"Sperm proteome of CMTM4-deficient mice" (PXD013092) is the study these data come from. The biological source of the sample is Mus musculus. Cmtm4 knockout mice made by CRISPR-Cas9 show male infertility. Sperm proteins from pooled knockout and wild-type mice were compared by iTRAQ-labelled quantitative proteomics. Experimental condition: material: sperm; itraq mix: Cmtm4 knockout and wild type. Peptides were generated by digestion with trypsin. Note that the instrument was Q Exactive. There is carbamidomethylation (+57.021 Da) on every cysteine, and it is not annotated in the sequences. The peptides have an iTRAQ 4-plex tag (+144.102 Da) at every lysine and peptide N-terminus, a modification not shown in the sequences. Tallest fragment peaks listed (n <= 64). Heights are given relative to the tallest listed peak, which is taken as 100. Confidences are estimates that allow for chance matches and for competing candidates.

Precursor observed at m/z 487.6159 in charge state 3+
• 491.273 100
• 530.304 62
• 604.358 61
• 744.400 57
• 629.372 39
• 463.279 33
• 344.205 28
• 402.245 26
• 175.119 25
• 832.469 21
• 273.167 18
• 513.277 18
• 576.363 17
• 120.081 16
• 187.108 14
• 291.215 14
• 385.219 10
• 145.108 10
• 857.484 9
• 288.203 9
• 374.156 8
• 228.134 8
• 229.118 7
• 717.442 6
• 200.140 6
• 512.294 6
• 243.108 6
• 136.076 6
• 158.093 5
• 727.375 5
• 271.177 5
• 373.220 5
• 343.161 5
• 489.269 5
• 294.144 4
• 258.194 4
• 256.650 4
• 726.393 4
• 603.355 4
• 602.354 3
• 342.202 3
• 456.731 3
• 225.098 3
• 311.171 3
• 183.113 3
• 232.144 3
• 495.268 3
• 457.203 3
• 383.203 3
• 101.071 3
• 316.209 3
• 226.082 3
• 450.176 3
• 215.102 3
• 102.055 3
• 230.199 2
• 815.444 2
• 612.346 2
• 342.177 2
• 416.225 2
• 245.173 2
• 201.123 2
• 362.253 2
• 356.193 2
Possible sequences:
1. QAFLLDVQNIR - 99%
Molecular formula: C63[13C]3H109N18[15N]O18; Calculated monoisotopic mass: 1459.8269 Da; Backbone bonds with an ion: 10 of 10; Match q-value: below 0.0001; From protein: Prominin-1 (Prom1, O54990); Order taken from the database: none
Assigned peaks:
• 491.273 100 (b3)
• 530.304 62 (y4)
• 604.358 61 (b4)
• 744.400 57 (y6)
• 629.372 39 (y5)
• 463.279 33 (a3)
• 344.205 28 (b2)
• 402.245 26 (y3)
• 175.119 25 (y1)
• 832.469 21 (b6)
• 273.167 18 (b1)
• 513.277 18 (y4-17)
• 576.363 17 (a4)
• 120.081 16 (immonium F)
• 187.108 14 (internal-DV-28)
• 291.215 14 (n/a)
• 385.219 10 (y3-17)
• 145.108 10 (intact tag)
• 857.484 9 (y7)
• 288.203 9 (y2)
• 374.156 8 (n/a)
• 228.134 8 (internal-VQ)
• 229.118 7 (internal-LD)
• 717.442 6 (b5)
• 200.140 6 (internal-VQ-28)
• 512.294 6 (y4-18)
• 243.108 6 (internal-QN)
• 136.076 6 (n/a)
• 158.093 5 (y1-17)
• 727.375 5 (y6-17)
• 271.177 5 (y2-17)
• 373.220 5 (y9^3)
• 343.161 5 (internal-DVQ)
• 489.269 5 (internal-FLLD)
• 294.144 4 (n/a)
• 258.194 4 (n/a)
• 256.650 4 (n/a)
• 726.393 4 (y6-18)
• 603.355 4 (n/a)
• 602.354 3 (n/a)
• 342.202 3 (internal-LLD)
• 456.731 3 (n/a)
• 225.098 3 (n/a)
• 311.171 3 (n/a)
• 183.113 3 (n/a)
• 232.144 3 (n/a)
• 495.268 3 (n/a)
• 457.203 3 (internal-DVQN)
• 383.203 3 (n/a)
• 101.071 3 (immonium Q)
• 316.209 3 (a2)
• 226.082 3 (n/a)
• 450.176 3 (n/a)
• 215.102 3 (internal-DV)
• 102.055 3 (n/a)
• 230.199 2 (n/a)
• 815.444 2 (b6-17)
• 612.346 2 (y5-17)
• 342.177 2 (internal-VQN)
• 416.225 2 (n/a)
• 245.173 2 (a1)
• 201.123 2 (internal-LD-28)
• 362.253 2 (n/a)
• 356.193 2 (internal-QNI)